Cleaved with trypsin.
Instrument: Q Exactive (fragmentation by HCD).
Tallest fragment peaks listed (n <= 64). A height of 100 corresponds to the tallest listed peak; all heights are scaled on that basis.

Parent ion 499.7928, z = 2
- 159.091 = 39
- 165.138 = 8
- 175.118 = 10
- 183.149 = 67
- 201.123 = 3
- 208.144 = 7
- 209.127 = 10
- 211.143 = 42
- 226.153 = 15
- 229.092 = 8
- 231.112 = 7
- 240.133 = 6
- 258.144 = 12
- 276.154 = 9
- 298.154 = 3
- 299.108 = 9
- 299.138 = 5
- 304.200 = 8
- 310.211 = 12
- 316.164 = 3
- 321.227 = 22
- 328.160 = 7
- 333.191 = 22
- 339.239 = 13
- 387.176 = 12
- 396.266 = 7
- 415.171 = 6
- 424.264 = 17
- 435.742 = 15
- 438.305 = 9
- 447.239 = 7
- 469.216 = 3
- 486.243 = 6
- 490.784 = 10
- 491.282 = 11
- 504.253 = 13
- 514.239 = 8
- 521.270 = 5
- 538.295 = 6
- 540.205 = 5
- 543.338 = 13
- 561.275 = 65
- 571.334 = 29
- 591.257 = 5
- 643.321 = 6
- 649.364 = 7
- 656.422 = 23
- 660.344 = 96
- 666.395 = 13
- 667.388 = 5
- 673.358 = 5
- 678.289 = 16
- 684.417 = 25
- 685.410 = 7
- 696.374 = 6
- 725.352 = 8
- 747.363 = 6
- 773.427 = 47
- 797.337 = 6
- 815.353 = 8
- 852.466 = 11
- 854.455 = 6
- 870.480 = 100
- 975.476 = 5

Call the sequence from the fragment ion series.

With a charge of 2+, the precursor at m/z 499.7928 amounts to 997.571 Da as a neutral molecule.

y ions in order from the C-terminus, measured from water plus a proton (19.018):
y2 333.191: +314.173 = tentatively K + W, order unknown
y3 447.239: +114.048 = N
y4 504.253: +57.014 = G
y5 561.275: +57.022 = G
y6 660.344: +99.069 = V
y7 773.427: +113.083 = L/I
y8 870.480: +97.053 = P
How far from the last y ion to MH+? 128.10 = K

b ions, from the N-terminus, starting at a proton (1.007):
b2 226.153: +225.146 = tentatively K + P, order unknown
b3 339.239: +113.086 = L/I
b4 438.305: +99.066 = V
b? 666.395: +228.090 = tentatively M + P, or N + N, order unknown
b? 852.466: +186.071 = W
From the last b ion to the whole peptide (MH+, less water): 128.10 = K

The matched sequence, KPIVGGNWK, has a theoretical mass of 997.571 Da. Telling L from I takes more than these masses.

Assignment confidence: almost certain, 99%
Peak annotations: 870.480 -> y8, 660.344 -> y6, 561.275 -> y5, 773.427 -> y7, 211.143 -> b4-NH3++, 159.091 -> immonium W, 321.227 -> b3-H2O, 333.191 -> y2, 226.153 -> b2, 435.742 -> y8++, 339.239 -> b3, 504.253 -> y4, 666.395 -> b7, 310.211 -> int(PIV), 852.466 -> b8, 491.282 -> precursor-NH3++, 209.127 -> b2-NH3, 490.784 -> precursor-H2O++, 438.305 -> b4, 229.092 -> int(GGN), 208.144 -> b2-H2O, 649.364 -> b7-NH3, 328.160 -> int(VGGN), 447.239 -> y3, 538.295 -> int(PIVGGN), 415.171 -> int(GGNW), 486.243 -> y4-H2O, 643.321 -> y6-NH3, 316.164 -> y2-NH3